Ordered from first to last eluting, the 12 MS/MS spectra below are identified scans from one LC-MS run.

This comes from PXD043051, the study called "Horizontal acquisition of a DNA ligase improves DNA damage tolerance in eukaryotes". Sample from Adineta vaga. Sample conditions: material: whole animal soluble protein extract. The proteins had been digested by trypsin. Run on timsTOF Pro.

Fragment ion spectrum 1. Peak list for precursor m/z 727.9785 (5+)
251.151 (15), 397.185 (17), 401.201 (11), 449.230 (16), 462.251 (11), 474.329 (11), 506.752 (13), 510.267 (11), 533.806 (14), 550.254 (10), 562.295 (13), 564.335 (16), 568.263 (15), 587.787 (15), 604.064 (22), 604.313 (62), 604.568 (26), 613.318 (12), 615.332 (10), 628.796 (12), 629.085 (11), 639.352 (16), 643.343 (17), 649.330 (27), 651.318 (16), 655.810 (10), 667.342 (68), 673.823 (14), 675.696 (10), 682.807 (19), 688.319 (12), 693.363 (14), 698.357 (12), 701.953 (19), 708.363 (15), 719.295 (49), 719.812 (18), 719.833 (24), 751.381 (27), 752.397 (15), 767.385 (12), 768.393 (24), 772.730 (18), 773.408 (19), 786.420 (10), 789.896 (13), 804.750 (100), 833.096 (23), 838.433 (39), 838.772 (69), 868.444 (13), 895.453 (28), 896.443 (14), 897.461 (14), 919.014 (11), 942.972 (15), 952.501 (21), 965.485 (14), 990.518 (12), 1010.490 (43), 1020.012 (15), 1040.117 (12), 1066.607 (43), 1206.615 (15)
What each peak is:
m/z 251.151: b2
m/z 397.185: int PGQN
m/z 510.267: int PGQNL
m/z 533.806: y11++
m/z 550.254: b5-H2O
m/z 562.295: b10++
m/z 639.352: a6
m/z 643.343: y7
m/z 649.330: b6-H2O
m/z 667.342: b6
m/z 768.393: b7
m/z 789.896: y16-NH3++
m/z 804.750: y24+++
m/z 838.433: y25+++
m/z 838.772: y25+++ 13C
m/z 895.453: y18++
m/z 896.443: b8
m/z 952.501: b18++
m/z 990.518: y29+++
m/z 1010.490: b9
m/z 1066.607: y11
m/z 1206.615: y24++
Candidates: {"LHETSVTQNITPGQNLLGHQDSAQPGIRPGDVAGK": "90%"}
Chemical formula: C154H251N49O53; Share of listed intensity explained: 47%; Bonds covered: 11 of 34; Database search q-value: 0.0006; Precursor neutral mass: 3634.856 Da; Residues the ladder does not order: L1-H2, E3-V6, P12-L17, H19-Q24, P25-R28, P29-K35

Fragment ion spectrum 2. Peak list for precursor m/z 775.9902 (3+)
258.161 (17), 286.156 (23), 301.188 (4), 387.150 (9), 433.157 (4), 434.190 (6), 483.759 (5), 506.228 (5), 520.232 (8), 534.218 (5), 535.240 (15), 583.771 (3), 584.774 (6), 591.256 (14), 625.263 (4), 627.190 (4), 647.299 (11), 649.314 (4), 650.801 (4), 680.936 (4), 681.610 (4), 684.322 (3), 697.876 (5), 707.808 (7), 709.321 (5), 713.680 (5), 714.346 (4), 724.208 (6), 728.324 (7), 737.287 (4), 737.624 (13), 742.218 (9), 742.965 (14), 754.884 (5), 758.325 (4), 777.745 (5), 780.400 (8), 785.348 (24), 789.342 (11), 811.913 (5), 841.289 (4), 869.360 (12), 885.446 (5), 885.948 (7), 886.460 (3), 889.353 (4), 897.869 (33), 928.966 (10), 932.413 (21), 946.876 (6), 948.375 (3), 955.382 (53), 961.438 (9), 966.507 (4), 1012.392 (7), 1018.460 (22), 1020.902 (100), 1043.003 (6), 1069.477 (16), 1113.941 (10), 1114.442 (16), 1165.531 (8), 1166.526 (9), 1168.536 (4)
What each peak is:
m/z 258.161: a2
m/z 286.156: b2
m/z 433.157: int WMD
m/z 520.232: y4
m/z 535.240: y9++
m/z 584.774: y10++
m/z 680.936: y17+++
m/z 707.808: y12++
m/z 728.324: y6
m/z 742.965: y18+++
m/z 785.348: y7
m/z 789.342: y13++
m/z 869.360: y14++
m/z 889.353: y15-NH3++
m/z 897.869: y15++
m/z 932.413: y8
m/z 946.876: y16-NH3++
m/z 955.382: y16++
m/z 1012.392: y17-NH3++
m/z 1020.902: y17++
m/z 1069.477: y9
m/z 1113.941: y18++
m/z 1114.442: y18++ 13C
m/z 1168.536: y10
Candidates: {"VWMDGC(+57.02)YDMVHFGHANAC(+57.02)R": "99%"}
Chemical formula: C99H140N30O28S4; Share of listed intensity explained: 62%; Bonds covered: 13 of 18; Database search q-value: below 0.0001; Precursor neutral mass: 2324.949 Da; Residues the ladder does not order: D8-M9, H14-A15, N16-R19

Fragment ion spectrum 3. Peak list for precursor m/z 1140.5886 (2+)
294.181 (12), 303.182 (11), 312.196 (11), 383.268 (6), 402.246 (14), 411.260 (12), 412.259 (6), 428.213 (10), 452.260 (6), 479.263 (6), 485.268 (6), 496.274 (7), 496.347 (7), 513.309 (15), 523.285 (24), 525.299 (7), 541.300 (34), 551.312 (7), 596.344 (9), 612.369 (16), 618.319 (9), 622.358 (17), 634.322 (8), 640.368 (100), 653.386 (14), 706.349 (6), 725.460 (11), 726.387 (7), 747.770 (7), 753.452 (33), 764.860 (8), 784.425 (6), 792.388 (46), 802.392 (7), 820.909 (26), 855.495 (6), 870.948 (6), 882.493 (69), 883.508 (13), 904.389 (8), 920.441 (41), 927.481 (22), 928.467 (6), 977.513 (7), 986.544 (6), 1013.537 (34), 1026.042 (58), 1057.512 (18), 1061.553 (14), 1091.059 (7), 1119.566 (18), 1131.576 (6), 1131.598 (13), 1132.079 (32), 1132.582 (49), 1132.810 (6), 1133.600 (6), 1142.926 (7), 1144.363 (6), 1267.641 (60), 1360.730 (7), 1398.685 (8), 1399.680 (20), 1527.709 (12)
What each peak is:
m/z 303.182: y2
m/z 402.246: y3
m/z 411.260: int PTLV
m/z 428.213: b5
m/z 523.285: b6-H2O
m/z 541.300: b6
m/z 612.369: a7
m/z 622.358: b7-H2O
m/z 634.322: y11++
m/z 640.368: b7
m/z 653.386: int PTLVIE
m/z 725.460: a8
m/z 753.452: b8
m/z 820.909: y14++
m/z 882.493: b9
m/z 977.513: y17++
m/z 1013.537: b10
m/z 1026.042: y18++
m/z 1057.512: y9
m/z 1061.553: y19++
m/z 1131.576: parent-H2O++
m/z 1132.079: parent-NH3++
m/z 1132.582: parent-NH3++ 13C
m/z 1267.641: y11
m/z 1398.685: y12
m/z 1527.709: y13
Candidates: {"TGAPTLVIEMPIH(+15.99)QSSAEVQR": "98%"}
Chemical formula: C97H162N28O33S; Share of listed intensity explained: 64%; Bonds covered: 12 of 20; Precursor neutral mass: 2279.163 Da; Residues the ladder does not order: T1-G2, P11-I12, H13-E18, Q20-R21

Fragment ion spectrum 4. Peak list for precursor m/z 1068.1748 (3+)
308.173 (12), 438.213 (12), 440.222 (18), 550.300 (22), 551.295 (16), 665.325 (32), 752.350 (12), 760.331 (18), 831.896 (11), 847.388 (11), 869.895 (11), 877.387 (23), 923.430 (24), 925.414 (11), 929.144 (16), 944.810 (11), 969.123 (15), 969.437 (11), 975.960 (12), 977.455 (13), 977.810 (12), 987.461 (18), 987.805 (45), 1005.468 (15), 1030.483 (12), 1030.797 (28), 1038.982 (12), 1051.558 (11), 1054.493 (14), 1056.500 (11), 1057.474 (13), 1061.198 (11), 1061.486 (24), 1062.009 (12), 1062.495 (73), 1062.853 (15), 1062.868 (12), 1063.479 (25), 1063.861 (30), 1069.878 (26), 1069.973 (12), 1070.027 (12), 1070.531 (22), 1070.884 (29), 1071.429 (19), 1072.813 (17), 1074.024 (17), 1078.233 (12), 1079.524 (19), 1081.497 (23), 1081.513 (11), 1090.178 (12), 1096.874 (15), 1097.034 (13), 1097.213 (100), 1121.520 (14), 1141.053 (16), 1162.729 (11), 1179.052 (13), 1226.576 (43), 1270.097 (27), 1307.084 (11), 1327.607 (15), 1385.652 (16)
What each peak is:
m/z 308.173: int GHL
m/z 550.300: b5
m/z 665.325: b6
m/z 752.350: b7
m/z 877.387: y16++
m/z 923.430: y8
m/z 977.455: y18++
m/z 987.461: y28+++
m/z 1030.483: y29+++
m/z 1062.495: parent-NH3+++
m/z 1063.479: y10-H2O
m/z 1081.497: y10
m/z 1097.034: b21++
Candidates: {"LEGHLDSPTGLELSHDGSYLASNSMDSTIR": "90%"}
Chemical formula: C134H212N38O51S; Share of listed intensity explained: 24%; Bonds covered: 10 of 29; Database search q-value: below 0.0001; Precursor neutral mass: 3201.503 Da; Residues the ladder does not order: G3-L5, P8-E12, L13-S14, H15-L20, N23-R30

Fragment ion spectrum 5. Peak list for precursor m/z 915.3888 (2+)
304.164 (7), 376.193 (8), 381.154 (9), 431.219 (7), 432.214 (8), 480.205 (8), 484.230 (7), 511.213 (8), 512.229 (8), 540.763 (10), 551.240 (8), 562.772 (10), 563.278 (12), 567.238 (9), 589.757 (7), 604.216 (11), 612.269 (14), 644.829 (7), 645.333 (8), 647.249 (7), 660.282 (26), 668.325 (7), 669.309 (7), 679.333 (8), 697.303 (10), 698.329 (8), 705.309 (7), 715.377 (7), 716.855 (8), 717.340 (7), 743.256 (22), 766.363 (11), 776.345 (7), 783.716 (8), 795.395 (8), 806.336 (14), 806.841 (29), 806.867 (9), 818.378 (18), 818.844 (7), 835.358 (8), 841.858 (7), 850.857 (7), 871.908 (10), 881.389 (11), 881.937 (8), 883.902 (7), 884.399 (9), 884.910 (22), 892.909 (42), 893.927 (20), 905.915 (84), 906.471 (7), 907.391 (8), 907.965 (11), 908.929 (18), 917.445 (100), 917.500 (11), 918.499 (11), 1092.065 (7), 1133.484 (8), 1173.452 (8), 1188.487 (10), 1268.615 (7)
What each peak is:
m/z 511.213: b4
m/z 567.238: y9++
m/z 660.282: y10++
m/z 669.309: a5
m/z 679.333: y5
m/z 697.303: b5
m/z 766.363: y6
m/z 806.336: y12++
m/z 841.858: y13++
m/z 881.389: y7
m/z 1133.484: y9
Candidates: {"FAYEWHDDSGNWFR": "90%"}
Chemical formula: C86H104N22O24; Share of listed intensity explained: 14%; Bonds covered: 7 of 13; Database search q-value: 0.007; Precursor neutral mass: 1828.763 Da; Residues the ladder does not order: Y3-E4, H6-D7, G10-R14

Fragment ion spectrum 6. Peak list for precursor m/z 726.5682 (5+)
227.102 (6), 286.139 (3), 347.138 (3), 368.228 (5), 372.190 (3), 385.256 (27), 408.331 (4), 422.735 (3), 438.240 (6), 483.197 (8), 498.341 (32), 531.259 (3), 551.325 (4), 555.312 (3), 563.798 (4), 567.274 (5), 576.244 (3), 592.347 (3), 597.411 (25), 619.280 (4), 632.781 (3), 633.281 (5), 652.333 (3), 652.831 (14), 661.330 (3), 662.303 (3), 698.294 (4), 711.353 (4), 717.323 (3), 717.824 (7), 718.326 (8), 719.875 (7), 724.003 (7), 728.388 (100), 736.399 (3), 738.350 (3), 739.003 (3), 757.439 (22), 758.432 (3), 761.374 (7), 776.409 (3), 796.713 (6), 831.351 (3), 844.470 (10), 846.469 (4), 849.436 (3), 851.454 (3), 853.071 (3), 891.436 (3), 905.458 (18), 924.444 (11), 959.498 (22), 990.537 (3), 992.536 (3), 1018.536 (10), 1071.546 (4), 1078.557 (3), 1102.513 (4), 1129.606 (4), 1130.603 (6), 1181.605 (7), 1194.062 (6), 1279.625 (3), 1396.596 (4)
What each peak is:
m/z 286.139: int GLD
m/z 347.138: int SC(+57.02)V
m/z 368.228: y3-NH3
m/z 385.256: y3
m/z 422.735: y7++
m/z 498.341: y4
m/z 576.244: b11++
m/z 597.411: y5
m/z 632.781: b12++
m/z 698.294: b13++
m/z 757.439: y6
m/z 844.470: y7
m/z 853.071: b25+++
m/z 959.498: y8
m/z 1129.606: y10
m/z 1194.062: b23++
Candidates: {"NGYGDGQHHQGLMPESKPTPVVGIGLDSC(+57.02)VIPIR": "90%"}
Chemical formula: C157H250N46O49S2; Share of listed intensity explained: 34%; Bonds covered: 12 of 33; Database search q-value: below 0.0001; Precursor neutral mass: 3627.805 Da; Residues the ladder does not order: N1-G11, P14-G23, P32-R34

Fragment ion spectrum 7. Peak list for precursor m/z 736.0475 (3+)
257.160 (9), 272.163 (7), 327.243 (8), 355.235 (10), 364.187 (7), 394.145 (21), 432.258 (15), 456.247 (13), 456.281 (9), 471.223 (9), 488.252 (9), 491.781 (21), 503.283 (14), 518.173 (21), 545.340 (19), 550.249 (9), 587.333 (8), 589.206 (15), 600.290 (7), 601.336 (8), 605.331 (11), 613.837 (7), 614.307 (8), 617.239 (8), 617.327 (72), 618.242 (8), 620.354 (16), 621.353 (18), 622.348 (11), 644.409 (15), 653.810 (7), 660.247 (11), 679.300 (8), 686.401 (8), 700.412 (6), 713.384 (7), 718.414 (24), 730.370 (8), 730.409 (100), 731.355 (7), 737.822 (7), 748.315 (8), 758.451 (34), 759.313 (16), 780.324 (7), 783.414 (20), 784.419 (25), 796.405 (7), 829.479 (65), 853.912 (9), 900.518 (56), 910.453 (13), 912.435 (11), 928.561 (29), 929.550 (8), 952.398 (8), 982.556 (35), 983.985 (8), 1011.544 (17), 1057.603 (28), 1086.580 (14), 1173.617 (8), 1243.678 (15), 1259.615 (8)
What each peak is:
m/z 257.160: y2-H2O
m/z 355.235: b4
m/z 364.187: int TYV
m/z 456.247: int VLNE
m/z 456.281: b5
m/z 471.223: int NEVQ
m/z 503.283: y4
m/z 601.336: b6-H2O
m/z 617.327: y5
m/z 713.384: y6-NH3
m/z 718.414: b7
m/z 730.370: parent-NH3+++
m/z 730.409: y6
m/z 829.479: y7
m/z 900.518: y8
m/z 1086.580: y10
m/z 1173.617: y11
Candidates: {"GLAITYVADESDAAVLNEVQK": "99%"}
Chemical formula: C96H156N24O35; Share of listed intensity explained: 41%; Bonds covered: 10 of 20; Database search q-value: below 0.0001; Precursor neutral mass: 2205.121 Da; Residues the ladder does not order: G1-I4, Y6-V7, A8-E10, D12-A13, E18-K21

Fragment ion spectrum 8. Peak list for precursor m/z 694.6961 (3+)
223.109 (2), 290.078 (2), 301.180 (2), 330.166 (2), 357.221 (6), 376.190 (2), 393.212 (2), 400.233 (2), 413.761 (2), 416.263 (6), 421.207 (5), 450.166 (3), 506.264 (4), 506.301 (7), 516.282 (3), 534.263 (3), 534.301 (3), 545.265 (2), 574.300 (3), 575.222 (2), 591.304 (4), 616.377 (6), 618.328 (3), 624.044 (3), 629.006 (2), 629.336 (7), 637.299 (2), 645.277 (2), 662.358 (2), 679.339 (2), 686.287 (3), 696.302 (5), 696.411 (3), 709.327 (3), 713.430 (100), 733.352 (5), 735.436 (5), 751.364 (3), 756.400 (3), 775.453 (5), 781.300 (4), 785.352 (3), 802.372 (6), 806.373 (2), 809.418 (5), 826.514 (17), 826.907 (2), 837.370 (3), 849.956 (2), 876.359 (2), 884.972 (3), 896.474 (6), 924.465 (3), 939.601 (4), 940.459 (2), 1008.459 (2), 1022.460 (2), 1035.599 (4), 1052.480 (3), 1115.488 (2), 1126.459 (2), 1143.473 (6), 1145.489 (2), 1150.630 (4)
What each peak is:
m/z 223.109: a2
m/z 357.221: y6++
m/z 393.212: a4
m/z 413.761: y7++
m/z 416.263: y3
m/z 421.207: b4
m/z 506.301: a5
m/z 516.282: b5-H2O
m/z 534.301: b5
m/z 591.304: b6
m/z 616.377: y5
m/z 696.411: y6-NH3
m/z 713.430: y6
m/z 826.514: y7
m/z 939.601: y8
m/z 1115.488: a10
m/z 1126.459: b10-NH3
m/z 1143.473: b10
Candidates: {"SYIGLGYNDC(+57.02)IIPTVIQR": "90%"}
Chemical formula: C93H148N24O28S; Share of listed intensity explained: 56%; Bonds covered: 8 of 17; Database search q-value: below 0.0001; Precursor neutral mass: 2081.066 Da; Residues the ladder does not order: S1-G4, Y7-C10, T14-V15, I16-R18

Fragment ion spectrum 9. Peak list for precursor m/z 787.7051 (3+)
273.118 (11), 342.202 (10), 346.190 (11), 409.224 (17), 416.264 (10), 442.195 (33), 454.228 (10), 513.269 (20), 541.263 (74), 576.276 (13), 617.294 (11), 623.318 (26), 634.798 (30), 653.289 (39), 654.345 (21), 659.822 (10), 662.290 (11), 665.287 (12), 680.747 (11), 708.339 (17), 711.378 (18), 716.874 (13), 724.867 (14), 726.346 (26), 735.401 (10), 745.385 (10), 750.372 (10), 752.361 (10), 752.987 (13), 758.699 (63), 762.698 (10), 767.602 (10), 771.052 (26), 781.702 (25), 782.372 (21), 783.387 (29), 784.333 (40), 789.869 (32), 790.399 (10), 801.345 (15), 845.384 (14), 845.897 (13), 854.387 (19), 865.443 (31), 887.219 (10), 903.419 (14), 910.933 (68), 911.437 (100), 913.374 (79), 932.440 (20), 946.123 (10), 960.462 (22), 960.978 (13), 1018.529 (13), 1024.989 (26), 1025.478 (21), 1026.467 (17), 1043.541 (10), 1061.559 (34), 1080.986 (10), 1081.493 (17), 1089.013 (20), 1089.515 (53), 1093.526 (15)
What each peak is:
m/z 342.202: int EVL
m/z 409.224: y3
m/z 442.195: b4
m/z 454.228: int PQEV
m/z 513.269: a5
m/z 541.263: b5
m/z 634.798: y10++
m/z 653.289: y5
m/z 654.345: b6
m/z 659.822: b11-NH3++
m/z 708.339: y11++
m/z 724.867: b12++
m/z 726.346: y17+++
m/z 758.699: y18+++
m/z 781.702: parent-H2O+++
m/z 783.387: b7
m/z 784.333: y6
m/z 789.869: y12++
m/z 845.384: y13-H2O++
m/z 854.387: y13++
m/z 910.933: y14++
m/z 911.437: y14++ 13C
m/z 913.374: y7
m/z 960.462: y15++
m/z 1024.989: y16++
m/z 1026.467: y8
m/z 1089.013: y17++
m/z 1093.526: b9
Candidates: {"SPQEVLEYFNKLEMEDYAR": "99%"}
Chemical formula: C105H157N25O35S; Share of listed intensity explained: 61%; Bonds covered: 14 of 18; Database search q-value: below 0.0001; Precursor neutral mass: 2360.093 Da; Residues the ladder does not order: N10-K11, E15-D16, Y17-R19

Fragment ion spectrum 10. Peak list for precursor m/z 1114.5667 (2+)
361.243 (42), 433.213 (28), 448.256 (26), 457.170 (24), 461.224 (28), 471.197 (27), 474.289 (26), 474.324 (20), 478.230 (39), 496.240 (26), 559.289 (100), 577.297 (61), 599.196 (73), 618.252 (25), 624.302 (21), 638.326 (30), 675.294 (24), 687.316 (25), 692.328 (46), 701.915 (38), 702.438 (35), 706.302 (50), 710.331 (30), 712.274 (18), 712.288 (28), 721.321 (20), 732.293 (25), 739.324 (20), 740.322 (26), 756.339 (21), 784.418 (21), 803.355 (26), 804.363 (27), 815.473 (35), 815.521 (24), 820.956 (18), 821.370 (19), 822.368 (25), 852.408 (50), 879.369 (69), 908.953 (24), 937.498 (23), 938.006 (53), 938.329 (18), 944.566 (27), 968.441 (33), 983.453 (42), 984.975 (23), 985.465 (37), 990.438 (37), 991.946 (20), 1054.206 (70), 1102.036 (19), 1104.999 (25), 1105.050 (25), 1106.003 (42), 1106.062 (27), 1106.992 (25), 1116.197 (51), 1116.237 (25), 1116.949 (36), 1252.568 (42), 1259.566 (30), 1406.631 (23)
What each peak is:
m/z 361.243: y3
m/z 474.324: y4
m/z 599.196: b6
m/z 702.438: y6
m/z 712.274: b7
m/z 804.363: b15-H2O++
m/z 815.473: y14++
m/z 815.521: y7
m/z 937.498: y16++
m/z 938.329: b9-H2O
m/z 944.566: y8
m/z 984.975: b18++
m/z 1106.062: parent-NH3++
Candidates: {"(-17.03)-QAGDEDLDESIKELVEITLK": "90%"}
Chemical formula: C96H158N22O38; Share of listed intensity explained: 19%; Bonds covered: 9 of 19; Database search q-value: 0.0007; Precursor neutral mass: 2227.119 Da; Residues the ladder does not order: Q1-D4, E5-D6, D8-K12, V15-E16, L19-K20

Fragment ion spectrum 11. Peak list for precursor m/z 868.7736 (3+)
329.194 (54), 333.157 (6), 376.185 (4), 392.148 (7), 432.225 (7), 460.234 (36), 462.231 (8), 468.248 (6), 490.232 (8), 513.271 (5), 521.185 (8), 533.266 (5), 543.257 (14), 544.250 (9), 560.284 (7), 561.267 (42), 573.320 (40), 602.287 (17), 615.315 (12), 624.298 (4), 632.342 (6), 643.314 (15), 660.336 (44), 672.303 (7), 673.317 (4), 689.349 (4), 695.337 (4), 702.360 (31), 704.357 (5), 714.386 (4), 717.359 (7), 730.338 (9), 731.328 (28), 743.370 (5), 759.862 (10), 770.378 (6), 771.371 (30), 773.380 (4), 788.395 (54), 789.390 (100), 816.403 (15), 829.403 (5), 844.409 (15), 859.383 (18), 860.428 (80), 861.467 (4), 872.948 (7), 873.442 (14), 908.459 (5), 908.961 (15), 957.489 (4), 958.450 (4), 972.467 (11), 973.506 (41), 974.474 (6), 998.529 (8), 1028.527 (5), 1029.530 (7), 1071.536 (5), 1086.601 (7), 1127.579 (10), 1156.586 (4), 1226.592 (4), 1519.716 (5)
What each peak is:
m/z 329.194: y3
m/z 333.157: int FNA
m/z 376.185: b3
m/z 392.148: int EFD
m/z 432.225: int VFNA
m/z 460.234: y4
m/z 490.232: b4
m/z 521.185: int EFDE
m/z 543.257: b5-H2O
m/z 561.267: b5
m/z 573.320: y5
m/z 602.287: int PIEFD
m/z 632.342: a6
m/z 643.314: b6-NH3
m/z 660.336: b6
m/z 702.360: y6
m/z 717.359: b7
m/z 731.328: int PIEFDE
m/z 770.378: b8-H2O
m/z 771.371: b8-NH3
m/z 788.395: b8
m/z 789.390: y7
m/z 860.428: y8
m/z 908.961: y16++
m/z 973.506: y9
m/z 998.529: b10
m/z 1086.601: y10
m/z 1127.579: b11
Candidates: {"EVFNAVGAPIEFDELLASELMPGR": "99%"}
Chemical formula: C117H182N28O37S; Share of listed intensity explained: 74%; Bonds covered: 16 of 23; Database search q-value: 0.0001; Precursor neutral mass: 2603.299 Da; Residues the ladder does not order: E1-F3, P9-I10, F12-E14, P22-R24

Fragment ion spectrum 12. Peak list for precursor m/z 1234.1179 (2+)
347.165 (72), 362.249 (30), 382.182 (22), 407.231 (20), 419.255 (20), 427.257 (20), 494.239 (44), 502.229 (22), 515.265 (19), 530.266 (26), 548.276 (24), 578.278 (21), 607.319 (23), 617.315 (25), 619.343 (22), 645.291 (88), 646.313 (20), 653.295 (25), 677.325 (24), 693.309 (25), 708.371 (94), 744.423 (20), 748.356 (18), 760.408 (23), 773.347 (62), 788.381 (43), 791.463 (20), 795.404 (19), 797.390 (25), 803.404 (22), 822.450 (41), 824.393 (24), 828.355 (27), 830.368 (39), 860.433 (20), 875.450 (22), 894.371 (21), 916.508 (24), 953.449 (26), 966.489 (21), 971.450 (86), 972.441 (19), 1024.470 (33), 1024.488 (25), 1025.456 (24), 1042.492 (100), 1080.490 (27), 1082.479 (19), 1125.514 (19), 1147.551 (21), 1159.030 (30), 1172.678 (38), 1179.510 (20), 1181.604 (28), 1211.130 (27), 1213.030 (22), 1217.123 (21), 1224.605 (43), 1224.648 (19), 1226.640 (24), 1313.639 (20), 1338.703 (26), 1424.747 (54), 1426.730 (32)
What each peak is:
m/z 347.165: y3
m/z 494.239: y4
m/z 607.319: y5
m/z 645.291: b6
m/z 708.371: y6
m/z 773.347: b7
m/z 830.368: b8
m/z 916.508: y8-H2O
Candidates: {"AMLEEAQGPINFTMLLTLFGDR": "90%"}
Chemical formula: C110H175N27O33S2; Share of listed intensity explained: 23%; Bonds covered: 7 of 21; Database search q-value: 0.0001; Precursor neutral mass: 2466.221 Da; Residues the ladder does not order: A1-A6, P9-L16, G20-R22